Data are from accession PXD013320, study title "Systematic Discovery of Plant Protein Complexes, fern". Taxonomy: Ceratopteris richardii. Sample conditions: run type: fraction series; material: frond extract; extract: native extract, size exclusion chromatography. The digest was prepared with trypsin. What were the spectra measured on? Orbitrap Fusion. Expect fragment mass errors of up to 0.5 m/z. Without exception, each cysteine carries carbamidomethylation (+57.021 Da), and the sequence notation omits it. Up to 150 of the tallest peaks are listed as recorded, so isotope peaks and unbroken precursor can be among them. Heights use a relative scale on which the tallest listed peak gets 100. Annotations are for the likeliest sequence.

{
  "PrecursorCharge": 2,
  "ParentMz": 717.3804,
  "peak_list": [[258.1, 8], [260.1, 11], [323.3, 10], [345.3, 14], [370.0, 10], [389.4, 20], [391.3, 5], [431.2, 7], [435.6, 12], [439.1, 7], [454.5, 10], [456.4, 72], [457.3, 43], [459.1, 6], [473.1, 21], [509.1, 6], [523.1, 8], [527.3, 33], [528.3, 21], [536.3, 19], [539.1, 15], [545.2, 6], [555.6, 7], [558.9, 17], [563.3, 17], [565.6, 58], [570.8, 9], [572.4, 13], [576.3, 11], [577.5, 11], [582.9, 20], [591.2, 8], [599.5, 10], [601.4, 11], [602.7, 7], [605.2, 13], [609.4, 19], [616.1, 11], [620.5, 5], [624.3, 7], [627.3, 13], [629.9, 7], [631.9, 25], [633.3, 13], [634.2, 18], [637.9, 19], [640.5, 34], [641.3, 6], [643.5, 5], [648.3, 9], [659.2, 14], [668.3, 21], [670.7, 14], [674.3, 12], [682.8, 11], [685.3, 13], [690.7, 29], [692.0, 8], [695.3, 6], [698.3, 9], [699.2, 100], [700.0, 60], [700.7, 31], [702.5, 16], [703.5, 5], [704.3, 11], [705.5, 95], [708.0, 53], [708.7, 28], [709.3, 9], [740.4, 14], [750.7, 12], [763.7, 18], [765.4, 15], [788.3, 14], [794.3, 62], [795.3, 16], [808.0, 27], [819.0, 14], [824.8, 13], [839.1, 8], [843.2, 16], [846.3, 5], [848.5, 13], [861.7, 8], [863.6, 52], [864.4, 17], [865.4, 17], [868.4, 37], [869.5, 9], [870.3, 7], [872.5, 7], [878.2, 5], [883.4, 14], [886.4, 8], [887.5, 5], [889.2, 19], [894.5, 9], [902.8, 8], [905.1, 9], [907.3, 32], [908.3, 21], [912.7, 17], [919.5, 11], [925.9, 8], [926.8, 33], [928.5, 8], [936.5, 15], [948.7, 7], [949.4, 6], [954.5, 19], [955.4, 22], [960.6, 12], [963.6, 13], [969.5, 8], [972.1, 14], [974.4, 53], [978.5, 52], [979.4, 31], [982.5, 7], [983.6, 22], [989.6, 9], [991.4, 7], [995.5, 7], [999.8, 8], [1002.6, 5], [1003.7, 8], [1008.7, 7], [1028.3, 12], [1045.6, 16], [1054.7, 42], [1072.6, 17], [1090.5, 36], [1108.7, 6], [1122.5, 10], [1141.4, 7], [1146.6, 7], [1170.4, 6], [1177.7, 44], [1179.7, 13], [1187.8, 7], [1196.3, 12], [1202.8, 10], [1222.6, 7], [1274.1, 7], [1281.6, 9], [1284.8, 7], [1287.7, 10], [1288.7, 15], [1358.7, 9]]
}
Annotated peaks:
y2: 260.1
y4: 456.4
y5: 527.3
y6: 640.5
y8: 868.4
y9: 983.6
y10: 1054.7
y11²⁺: 609.4
b7: 794.3
b8: 907.3
b9: 978.5
b12: 1287.7
a11: 1146.6
b7 isotope: 795.3
y8 isotope: 869.5
b8 isotope: 908.3
b9 isotope: 979.4
Suggested sequence: DTYADDLLAPVLK (0.99)
Modified residues: none
Formula: C65H104N14O22
Calculated mass: 1432.7450 Da
Matched intensity: 20%
Cleavages seen: 9 of 12
Residues the ladder does not order: D1-T2, D6-L7, P10-V11